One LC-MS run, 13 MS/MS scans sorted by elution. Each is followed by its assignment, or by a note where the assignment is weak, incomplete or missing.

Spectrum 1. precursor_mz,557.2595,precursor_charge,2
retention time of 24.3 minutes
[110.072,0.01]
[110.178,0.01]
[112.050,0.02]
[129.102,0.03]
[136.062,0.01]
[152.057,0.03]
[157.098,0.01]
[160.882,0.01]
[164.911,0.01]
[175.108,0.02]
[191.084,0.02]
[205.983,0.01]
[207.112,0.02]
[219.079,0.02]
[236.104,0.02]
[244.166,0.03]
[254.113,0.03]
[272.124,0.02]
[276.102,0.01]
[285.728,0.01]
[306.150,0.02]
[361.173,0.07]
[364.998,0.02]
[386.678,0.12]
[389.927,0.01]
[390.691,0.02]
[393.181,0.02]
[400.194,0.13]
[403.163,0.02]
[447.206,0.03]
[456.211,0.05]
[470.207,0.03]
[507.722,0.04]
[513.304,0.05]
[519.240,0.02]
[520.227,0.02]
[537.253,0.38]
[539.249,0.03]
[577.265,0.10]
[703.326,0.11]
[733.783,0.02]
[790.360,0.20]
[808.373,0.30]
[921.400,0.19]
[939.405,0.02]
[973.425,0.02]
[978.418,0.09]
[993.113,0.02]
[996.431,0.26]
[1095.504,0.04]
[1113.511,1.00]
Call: RQDHPSSMGV
How sure: secure
Molecular formula: C44H72N16O16S
Fragment matches: 175.108 y2; 306.150 y3; 393.181 y4; 577.265 y6; 400.194 b3; 537.253 b4; 361.173 b6++; 808.373 b7; 939.405 b8; 470.207 b8++; 996.431 b9; 157.098 y2-H2O; 519.240 b4-H2O; 520.227 b4-NH3; 703.326 b6-H2O; 790.360 b7-H2O; 921.400 b8-H2O; 978.418 b9-H2O; 1113.511 p; 191.084 int SM-CO; 219.079 int SM; 254.113 int PSS-H2O; 272.124 int PSS; 276.102 int SMG; 403.163 int PSSM; 110.072 immonium H

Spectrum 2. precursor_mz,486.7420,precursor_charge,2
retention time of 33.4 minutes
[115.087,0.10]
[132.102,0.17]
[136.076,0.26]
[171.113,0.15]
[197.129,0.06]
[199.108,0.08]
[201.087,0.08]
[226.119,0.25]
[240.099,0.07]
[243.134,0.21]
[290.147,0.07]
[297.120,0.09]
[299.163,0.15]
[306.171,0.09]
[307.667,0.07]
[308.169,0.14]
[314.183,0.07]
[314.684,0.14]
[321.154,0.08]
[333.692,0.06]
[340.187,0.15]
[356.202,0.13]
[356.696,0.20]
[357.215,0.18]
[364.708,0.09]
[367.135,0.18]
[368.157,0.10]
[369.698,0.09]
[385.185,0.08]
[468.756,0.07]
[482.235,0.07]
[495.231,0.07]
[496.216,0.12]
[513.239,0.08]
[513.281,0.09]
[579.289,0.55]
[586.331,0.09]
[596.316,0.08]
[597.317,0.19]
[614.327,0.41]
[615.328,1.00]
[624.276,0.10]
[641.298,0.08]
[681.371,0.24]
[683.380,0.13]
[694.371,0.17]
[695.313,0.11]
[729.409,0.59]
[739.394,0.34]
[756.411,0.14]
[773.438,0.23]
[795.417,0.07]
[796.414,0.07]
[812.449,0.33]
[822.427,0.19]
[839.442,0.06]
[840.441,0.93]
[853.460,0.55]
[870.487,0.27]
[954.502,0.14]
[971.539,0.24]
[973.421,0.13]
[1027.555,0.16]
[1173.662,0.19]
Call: QANAQQAEL
How sure: probable
Molecular formula: C39H65N13O16
Fragment matches: 132.102 y1; 385.185 b4; 513.239 b5; 641.298 b6; 243.134 y2-H2O; 297.120 b3-NH3; 368.157 b4-NH3; 495.231 b5-H2O; 496.216 b5-NH3; 624.276 b6-NH3; 695.313 b7-NH3

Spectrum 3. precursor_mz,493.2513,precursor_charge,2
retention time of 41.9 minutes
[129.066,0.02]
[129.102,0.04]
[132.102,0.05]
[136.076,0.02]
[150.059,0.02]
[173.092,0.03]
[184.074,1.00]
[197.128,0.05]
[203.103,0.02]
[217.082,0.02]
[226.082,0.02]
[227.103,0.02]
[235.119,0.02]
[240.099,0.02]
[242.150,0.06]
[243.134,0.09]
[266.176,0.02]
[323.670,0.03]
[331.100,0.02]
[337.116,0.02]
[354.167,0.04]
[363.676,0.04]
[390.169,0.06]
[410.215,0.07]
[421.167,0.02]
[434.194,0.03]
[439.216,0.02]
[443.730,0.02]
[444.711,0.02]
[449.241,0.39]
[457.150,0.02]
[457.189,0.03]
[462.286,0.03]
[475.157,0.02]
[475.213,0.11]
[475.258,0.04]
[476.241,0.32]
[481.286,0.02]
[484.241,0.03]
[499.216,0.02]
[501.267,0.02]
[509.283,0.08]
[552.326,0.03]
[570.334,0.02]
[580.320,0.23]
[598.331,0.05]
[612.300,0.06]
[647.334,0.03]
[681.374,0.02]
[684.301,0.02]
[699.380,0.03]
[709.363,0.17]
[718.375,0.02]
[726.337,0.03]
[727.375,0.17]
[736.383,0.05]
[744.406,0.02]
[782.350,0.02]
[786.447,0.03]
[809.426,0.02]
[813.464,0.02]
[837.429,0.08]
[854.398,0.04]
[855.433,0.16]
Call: IPESGQNQL
How sure: probable
Molecular formula: C41H68N12O16
Fragment matches: 132.102 y1; 484.241 b5; 612.300 b6; 726.337 b7; 854.398 b8; 242.150 y2-H2O; 243.134 y2-NH3

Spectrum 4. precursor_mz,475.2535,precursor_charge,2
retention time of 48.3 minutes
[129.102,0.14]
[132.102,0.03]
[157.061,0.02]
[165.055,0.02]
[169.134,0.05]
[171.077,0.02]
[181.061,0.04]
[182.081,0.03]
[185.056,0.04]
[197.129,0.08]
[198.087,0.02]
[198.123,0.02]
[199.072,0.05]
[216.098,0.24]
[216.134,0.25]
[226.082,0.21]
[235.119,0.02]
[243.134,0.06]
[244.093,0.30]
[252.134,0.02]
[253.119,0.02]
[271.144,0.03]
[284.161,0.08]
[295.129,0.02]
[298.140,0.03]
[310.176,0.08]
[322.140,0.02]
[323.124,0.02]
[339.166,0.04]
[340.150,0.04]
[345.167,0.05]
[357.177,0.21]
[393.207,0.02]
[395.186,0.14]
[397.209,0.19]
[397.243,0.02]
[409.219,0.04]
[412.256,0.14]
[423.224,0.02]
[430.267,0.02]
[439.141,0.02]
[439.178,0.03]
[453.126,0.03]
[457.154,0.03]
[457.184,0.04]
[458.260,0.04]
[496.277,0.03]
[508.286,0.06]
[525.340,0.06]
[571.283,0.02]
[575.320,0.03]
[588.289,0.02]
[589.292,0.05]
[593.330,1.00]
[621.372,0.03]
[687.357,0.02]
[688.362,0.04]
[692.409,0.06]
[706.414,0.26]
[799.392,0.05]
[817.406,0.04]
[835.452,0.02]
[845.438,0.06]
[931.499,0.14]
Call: NELPVSKY
How sure: probable
Molecular formula: C43H68N10O14
Fragment matches: 182.081 y1; 310.176 y2; 397.209 y3; 496.277 y4; 593.330 y5; 706.414 y6; 835.452 y7; 244.093 b2; 357.177 b3; 575.320 y5-H2O; 226.082 b2-H2O; 339.166 b3-H2O; 340.150 b3-NH3; 216.098 a2; 169.134 int PV-CO; 197.129 int PV; 198.123 int SK-H2O; 216.134 int SK; 243.134 int EL; 284.161 int PVS; 397.243 int LPVS; 412.256 int PVSK

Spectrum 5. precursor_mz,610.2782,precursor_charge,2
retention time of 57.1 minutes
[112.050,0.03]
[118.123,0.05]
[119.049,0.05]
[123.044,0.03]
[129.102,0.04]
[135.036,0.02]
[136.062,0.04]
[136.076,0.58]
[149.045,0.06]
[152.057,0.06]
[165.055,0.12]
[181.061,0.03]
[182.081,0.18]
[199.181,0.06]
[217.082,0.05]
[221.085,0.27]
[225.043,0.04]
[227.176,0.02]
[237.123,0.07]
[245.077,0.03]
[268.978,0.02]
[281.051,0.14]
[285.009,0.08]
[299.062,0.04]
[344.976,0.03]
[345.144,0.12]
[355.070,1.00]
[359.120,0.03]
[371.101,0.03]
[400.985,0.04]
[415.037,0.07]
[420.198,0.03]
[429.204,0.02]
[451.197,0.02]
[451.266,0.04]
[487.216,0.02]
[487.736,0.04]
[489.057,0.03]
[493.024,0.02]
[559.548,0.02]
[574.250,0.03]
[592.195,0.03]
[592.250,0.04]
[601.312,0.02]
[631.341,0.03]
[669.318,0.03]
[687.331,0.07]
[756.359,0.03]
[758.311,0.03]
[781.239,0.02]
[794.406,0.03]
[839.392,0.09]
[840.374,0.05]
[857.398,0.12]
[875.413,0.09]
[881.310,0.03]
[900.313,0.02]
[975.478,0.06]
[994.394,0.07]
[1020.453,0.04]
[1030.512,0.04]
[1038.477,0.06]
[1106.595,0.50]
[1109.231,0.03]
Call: DENKSLSTYY
How sure: secure
Molecular formula: C53H78N12O21
Fragment matches: 182.081 y1; 345.144 y2; 975.478 y8; 245.077 b2; 359.120 b3; 487.216 b4; 574.250 b5; 687.331 b6; 875.413 b8; 1038.477 b9; 669.318 b6-H2O; 756.359 b7-H2O; 857.398 b8-H2O; 429.204 b8-H2O++; 217.082 a2; 136.076 immonium Y

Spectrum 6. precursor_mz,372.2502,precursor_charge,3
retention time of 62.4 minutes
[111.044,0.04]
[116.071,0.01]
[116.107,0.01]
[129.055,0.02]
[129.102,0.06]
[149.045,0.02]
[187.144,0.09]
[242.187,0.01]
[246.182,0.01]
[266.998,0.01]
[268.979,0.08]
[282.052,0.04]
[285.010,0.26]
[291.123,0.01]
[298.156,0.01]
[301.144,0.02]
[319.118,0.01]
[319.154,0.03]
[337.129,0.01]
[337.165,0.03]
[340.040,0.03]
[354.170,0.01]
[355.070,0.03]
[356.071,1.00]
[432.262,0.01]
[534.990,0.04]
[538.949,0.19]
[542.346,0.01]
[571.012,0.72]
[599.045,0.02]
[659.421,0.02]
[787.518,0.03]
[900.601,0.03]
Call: TLLKKVWKV
How sure: probable
Molecular formula: C55H95N13O11
Fragment matches: 246.182 y2; 432.262 y3; 659.421 y5; 787.518 y6; 900.601 y7; 187.144 a2

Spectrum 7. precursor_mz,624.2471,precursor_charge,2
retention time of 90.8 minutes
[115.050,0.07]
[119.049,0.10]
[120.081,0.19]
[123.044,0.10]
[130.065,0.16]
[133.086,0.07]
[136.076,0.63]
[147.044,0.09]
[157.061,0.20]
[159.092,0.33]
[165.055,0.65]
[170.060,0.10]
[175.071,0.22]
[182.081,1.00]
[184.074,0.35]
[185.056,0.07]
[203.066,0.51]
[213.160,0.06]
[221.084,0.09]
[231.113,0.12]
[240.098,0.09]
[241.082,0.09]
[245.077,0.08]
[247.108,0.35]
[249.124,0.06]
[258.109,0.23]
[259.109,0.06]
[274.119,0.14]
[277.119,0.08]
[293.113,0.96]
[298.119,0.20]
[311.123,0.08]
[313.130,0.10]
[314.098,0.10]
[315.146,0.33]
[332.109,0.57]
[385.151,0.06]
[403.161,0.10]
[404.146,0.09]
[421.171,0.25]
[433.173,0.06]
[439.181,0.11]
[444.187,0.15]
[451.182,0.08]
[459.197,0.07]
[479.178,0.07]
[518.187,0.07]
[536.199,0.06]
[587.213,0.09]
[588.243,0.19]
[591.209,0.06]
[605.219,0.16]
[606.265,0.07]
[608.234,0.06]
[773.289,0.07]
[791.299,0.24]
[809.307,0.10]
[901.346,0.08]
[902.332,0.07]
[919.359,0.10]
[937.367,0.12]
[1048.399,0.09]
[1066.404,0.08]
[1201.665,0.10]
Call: SDEFGSWQEY
How sure: secure
Molecular formula: C56H70N12O21
Fragment matches: 182.081 y1; 311.123 y2; 439.181 y3; 203.066 b2; 332.109 b3; 479.178 b4; 536.199 b5; 809.307 b7; 937.367 b8; 1066.404 b9; 293.113 y2-H2O; 421.171 y3-H2O; 608.234 y4-NH3; 185.056 b2-H2O; 314.098 b3-H2O; 518.187 b5-H2O; 605.219 b6-H2O; 791.299 b7-H2O; 919.359 b8-H2O; 1048.399 b9-H2O; 175.071 a2; 451.182 a4; 240.098 int QE-H2O; 245.077 int DE; 249.124 int EF-CO; 258.109 int QE; 259.109 int EF-H2O; 274.119 int SW; 277.119 int EF; 315.146 int WQ; 444.187 int WQE; 459.197 int GSWQ; 120.081 immonium F; 136.076 immonium Y; 159.092 immonium W

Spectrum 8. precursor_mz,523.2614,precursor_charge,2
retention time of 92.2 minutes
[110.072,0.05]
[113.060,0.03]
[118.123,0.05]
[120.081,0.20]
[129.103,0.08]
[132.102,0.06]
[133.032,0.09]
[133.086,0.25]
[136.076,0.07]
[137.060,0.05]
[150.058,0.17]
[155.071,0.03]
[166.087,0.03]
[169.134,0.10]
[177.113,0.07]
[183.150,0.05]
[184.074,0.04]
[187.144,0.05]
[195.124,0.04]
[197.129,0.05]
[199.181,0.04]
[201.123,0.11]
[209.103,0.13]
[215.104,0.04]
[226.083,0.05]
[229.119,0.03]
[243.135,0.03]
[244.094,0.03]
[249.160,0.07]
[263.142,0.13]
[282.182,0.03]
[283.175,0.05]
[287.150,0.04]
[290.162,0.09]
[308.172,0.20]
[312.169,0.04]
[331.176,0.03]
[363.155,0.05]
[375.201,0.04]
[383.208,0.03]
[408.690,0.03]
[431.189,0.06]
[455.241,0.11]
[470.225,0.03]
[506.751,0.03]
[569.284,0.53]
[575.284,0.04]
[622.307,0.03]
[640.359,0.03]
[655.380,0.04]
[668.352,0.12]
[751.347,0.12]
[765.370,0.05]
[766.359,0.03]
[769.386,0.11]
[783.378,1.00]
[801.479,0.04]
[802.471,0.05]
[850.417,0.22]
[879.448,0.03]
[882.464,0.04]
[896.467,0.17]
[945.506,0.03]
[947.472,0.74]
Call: HAVFNVDLM
How sure: secure
Molecular formula: C47H72N12O13S
Fragment matches: 150.058 y1; 263.142 y2; 209.103 b2; 308.172 b3; 455.241 b4; 569.284 b5; 668.352 b6; 783.378 b7; 896.467 b8; 290.162 b3-H2O; 765.370 b7-H2O; 766.359 b7-NH3; 640.359 a6; 201.123 int DL-CO; 215.104 int VD; 229.119 int DL; 110.072 immonium H; 120.081 immonium F

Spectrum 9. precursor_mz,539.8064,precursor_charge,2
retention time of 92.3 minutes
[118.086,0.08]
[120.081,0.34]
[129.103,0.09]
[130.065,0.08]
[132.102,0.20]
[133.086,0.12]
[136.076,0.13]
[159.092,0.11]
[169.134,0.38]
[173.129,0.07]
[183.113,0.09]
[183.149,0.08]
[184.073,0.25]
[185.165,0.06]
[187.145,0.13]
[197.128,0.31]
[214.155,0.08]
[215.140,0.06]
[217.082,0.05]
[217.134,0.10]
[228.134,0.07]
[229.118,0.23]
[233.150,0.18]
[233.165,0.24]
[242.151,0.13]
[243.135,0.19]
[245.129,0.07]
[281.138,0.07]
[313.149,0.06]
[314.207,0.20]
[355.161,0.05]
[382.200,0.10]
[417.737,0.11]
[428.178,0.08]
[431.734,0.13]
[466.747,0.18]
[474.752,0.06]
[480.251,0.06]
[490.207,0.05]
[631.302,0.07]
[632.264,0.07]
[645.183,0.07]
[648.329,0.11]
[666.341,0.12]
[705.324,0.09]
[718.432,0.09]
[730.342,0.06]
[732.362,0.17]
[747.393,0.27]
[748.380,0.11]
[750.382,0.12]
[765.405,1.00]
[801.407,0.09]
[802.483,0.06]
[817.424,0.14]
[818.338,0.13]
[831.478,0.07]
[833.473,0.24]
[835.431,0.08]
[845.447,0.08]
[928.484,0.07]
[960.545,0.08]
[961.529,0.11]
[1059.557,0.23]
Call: QLHTWVPVV
How sure: secure
Molecular formula: C52H79N13O12
Fragment matches: 118.086 y1; 314.207 y3; 242.151 b2; 480.251 b4; 666.341 b5; 765.405 b6; 431.734 b7++; 961.529 b8; 648.329 b5-H2O; 747.393 b6-H2O; 748.380 b6-NH3; 214.155 a2; 159.092 immonium W

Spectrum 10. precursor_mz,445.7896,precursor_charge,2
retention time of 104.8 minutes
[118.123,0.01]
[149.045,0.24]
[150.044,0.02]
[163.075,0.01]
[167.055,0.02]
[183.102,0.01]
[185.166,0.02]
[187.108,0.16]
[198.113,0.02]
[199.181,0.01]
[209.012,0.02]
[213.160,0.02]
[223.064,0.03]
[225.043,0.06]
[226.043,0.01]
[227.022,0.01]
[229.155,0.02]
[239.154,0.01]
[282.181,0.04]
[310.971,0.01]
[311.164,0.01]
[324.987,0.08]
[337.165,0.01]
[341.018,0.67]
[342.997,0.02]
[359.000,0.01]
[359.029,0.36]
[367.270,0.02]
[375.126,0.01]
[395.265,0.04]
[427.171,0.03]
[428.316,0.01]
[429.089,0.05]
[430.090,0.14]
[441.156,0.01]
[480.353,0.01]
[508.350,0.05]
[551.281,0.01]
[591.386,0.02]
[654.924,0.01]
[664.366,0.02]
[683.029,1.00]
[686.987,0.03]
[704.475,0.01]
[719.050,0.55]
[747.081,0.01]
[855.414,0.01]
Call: LAPLPVLAP
How sure: outside chance
Runners-up: LPALLPVPA (outside chance)
Fragment matches under the best match: 187.108 y2; 282.181 b3; 395.265 b4; 591.386 b6; 704.475 b7; 367.270 a4

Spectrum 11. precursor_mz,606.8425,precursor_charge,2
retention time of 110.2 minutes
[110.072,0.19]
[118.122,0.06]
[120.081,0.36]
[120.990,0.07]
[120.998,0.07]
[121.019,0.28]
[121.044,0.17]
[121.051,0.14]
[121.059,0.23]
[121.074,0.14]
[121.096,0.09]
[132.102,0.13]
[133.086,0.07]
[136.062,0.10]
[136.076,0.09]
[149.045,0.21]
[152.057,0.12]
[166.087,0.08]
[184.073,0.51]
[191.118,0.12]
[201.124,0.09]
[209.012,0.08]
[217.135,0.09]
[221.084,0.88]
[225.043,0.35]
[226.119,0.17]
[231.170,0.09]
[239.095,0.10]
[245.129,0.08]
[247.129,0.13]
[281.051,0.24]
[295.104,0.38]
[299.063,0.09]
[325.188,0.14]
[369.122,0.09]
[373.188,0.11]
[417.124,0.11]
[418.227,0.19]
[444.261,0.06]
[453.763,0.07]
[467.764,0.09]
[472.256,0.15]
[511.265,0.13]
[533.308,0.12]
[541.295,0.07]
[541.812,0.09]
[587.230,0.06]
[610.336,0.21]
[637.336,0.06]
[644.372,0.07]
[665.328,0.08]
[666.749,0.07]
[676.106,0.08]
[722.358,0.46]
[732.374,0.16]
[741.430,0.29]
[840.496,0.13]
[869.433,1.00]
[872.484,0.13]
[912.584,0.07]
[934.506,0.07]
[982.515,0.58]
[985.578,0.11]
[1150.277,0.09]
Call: FPQVPYHLVL
How sure: secure
Molecular formula: C61H89N13O13
Fragment matches: 132.102 y1; 231.170 y2; 644.372 y5; 741.430 y6; 840.496 y7; 533.308 y9++; 245.129 b2; 373.188 b3; 472.256 b4; 732.374 b6; 869.433 b7; 982.515 b8; 541.295 b9++; 217.135 a2; 444.261 a4; 325.188 int PQV; 511.265 int PYHL; 610.336 int PYHLV; 722.358 int PQVPYH; 110.072 immonium H; 120.081 immonium F; 136.076 immonium Y

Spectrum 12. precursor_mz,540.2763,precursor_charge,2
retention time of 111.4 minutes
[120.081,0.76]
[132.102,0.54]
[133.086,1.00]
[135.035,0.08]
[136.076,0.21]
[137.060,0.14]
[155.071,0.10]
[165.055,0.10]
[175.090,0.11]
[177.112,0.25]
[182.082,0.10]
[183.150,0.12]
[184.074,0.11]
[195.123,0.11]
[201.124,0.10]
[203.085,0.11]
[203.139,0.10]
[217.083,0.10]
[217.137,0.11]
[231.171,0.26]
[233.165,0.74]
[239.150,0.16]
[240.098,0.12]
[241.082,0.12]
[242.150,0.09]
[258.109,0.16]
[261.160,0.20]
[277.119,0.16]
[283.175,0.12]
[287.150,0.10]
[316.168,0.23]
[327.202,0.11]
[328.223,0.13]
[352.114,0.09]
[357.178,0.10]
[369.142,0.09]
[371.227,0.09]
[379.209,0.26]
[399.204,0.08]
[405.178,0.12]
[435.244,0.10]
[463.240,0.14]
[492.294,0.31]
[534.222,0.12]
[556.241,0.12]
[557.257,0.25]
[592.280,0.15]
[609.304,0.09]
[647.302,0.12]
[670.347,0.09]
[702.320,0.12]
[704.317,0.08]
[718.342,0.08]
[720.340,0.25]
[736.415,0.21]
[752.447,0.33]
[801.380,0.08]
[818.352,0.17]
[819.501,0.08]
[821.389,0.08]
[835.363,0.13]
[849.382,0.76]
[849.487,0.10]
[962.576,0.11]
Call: MALFEQEVL
How sure: secure
Molecular formula: C49H78N10O15S
Fragment matches: 132.102 y1; 231.171 y2; 203.085 b2; 316.168 b3; 463.240 b4; 592.280 b5; 720.340 b6; 849.382 b7; 175.090 a2; 435.244 a4; 821.389 a7; 357.178 int QEV; 405.178 int FEQ; 534.222 int FEQE; 120.081 immonium F

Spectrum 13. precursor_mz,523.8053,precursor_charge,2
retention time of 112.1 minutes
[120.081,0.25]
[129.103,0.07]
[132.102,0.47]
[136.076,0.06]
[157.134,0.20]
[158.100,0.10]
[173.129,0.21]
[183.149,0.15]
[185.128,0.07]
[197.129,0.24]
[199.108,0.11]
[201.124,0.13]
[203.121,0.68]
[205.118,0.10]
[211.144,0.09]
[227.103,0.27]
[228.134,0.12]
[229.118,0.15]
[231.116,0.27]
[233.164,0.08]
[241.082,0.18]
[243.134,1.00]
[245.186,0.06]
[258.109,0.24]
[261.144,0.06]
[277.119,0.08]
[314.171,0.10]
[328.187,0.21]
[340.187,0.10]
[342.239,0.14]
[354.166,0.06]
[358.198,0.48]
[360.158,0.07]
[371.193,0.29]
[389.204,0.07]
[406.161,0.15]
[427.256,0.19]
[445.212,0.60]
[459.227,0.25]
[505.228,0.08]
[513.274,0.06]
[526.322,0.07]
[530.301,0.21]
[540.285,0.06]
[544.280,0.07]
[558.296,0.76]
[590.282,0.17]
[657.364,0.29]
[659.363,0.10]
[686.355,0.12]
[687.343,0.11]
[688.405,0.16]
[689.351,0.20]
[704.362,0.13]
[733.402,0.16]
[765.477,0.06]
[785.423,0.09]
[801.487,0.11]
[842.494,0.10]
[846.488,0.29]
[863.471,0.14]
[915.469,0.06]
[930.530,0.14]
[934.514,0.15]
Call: SLIQRLMSV
How sure: probable
Molecular formula: C45H83N13O13S
Fragment matches: 205.118 y2; 733.402 y6; 846.488 y7; 201.124 b2; 842.494 b7; 358.198 y6-H2O++; 173.129 a2

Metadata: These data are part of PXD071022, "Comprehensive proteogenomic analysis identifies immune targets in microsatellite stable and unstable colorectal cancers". Organism: Homo sapiens. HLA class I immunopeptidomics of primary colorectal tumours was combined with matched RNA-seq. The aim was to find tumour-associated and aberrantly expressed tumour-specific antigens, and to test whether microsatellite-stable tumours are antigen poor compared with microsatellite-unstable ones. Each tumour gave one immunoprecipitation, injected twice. The peptides went into the measurement without being digested by a protease. Measured on Orbitrap Ascend.